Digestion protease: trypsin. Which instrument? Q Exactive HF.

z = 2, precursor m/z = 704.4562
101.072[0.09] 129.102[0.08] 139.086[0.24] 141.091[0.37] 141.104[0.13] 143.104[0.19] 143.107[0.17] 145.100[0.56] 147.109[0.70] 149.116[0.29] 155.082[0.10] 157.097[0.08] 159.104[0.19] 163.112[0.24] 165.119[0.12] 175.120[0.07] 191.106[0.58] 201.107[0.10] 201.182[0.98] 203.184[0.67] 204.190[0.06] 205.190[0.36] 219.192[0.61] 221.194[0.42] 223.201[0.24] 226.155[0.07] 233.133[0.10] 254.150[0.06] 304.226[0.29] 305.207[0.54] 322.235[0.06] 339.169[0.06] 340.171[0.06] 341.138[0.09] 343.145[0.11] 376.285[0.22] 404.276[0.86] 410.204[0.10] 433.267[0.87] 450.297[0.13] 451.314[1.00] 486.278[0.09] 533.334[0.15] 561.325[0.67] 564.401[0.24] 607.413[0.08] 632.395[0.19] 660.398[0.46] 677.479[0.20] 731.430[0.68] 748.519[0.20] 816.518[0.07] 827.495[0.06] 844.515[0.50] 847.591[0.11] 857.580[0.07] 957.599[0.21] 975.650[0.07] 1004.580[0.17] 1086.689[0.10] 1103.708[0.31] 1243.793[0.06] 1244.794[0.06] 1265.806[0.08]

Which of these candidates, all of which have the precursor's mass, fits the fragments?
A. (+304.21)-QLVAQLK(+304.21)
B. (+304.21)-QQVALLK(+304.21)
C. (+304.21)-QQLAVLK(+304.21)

(+304.21)-QQVALLK(+304.21), option B. Compare the matched b and y ions: 6 for A, 12 for B and 8 for C.

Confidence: very high
Marked peaks:
* 451.31 = y1
* 433.27 = b1
* 731.43 = b4
* 561.33 = b2
* 844.52 = b5
* 660.40 = b3
* 564.40 = y2
* 957.60 = b6
* 748.52 = y4
* 677.48 = y3
* 632.40 = a3
* 533.33 = a2
* 847.59 = y5
* 101.07 = imm Q
* 975.65 = y6
* 816.52 = a5
* 827.50 = b5-17